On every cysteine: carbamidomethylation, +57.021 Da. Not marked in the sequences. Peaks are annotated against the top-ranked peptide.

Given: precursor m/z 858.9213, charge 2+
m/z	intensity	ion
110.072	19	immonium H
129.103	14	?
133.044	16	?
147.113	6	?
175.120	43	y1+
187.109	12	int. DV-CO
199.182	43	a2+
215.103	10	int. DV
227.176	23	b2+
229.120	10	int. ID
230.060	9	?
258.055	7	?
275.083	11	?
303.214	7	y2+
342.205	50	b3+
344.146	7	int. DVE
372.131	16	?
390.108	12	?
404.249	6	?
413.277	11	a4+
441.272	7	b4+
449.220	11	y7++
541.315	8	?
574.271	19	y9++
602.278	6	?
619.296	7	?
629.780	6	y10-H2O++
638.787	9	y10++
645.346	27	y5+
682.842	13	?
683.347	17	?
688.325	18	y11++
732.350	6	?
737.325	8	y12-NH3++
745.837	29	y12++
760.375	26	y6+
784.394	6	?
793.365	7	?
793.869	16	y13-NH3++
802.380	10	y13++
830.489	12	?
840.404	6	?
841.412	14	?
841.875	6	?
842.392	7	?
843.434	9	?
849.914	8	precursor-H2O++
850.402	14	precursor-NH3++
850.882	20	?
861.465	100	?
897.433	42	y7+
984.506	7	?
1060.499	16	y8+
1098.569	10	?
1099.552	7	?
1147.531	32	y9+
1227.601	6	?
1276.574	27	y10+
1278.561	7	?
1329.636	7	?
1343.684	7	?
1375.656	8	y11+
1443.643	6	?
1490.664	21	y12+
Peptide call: IIDVESYHDNNNKR - 99%
PTMs: none
Molecular formula: C72H113N23O26
Error: +3.1 ppm
Intensity explained: 60%
Backbone bonds with an ion: 11 of 13
Protein match: F-actin-capping protein subunit alpha (CAP01, Q5A893)
Protein's organism: Candida albicans
Neutral mass: 1715.828 Da
Order taken from the database: none

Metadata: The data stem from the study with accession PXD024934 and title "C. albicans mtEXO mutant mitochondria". Taxon: Candida albicans. Digestion was done with trypsin. These are HCD spectra acquired on LTQ Orbitrap Elite.